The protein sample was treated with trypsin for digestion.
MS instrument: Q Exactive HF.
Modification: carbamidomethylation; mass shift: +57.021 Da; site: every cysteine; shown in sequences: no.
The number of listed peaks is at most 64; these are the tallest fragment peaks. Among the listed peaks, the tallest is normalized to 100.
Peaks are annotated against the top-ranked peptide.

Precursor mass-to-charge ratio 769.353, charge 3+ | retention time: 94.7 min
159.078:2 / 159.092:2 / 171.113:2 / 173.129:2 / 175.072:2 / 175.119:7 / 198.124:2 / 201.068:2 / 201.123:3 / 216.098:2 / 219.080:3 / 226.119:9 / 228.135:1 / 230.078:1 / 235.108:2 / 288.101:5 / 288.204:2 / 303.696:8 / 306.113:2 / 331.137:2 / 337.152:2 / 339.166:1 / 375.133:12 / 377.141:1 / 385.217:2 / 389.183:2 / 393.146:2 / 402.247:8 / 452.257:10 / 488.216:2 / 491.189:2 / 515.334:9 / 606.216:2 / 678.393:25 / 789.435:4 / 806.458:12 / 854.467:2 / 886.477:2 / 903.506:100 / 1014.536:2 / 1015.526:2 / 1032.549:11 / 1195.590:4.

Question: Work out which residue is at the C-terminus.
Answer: It is arginine (R).

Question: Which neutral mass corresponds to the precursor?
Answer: 2305.037 Da, calculated as (m/z − 1.00728) × 3.

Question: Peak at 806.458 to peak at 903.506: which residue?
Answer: Spacing 97.048 -> proline (P), residue mass 97.053.

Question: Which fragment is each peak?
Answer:
mz,ion
175.119,y1
288.204,y2
402.247,y3
515.334,y4
678.393,y5
806.458,y6
903.506,y7
452.257,y7^2
1032.549,y8
175.072,b2
306.113,b3
393.146,b4
385.217,y3-NH3
789.435,y6-NH3
886.477,y7-NH3
1014.536,y8-H2O
1015.526,y8-NH3
288.101,b3-H2O
375.133,b4-H2O
488.216,b5-H2O
173.129,SI-CO internal
198.124,PQ-CO internal
201.068,SM-H2O internal
201.123,SI internal
219.080,SM internal
226.119,PQ internal
228.135,IN internal
230.078,DN internal
389.183,PQY internal
491.189,FDNN internal

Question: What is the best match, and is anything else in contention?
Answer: SSMSIDFDNNYEPQYINIR - confident, 99%

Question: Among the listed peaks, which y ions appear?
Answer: y1, y2, y3, y4, y5, y6, y7 and y8.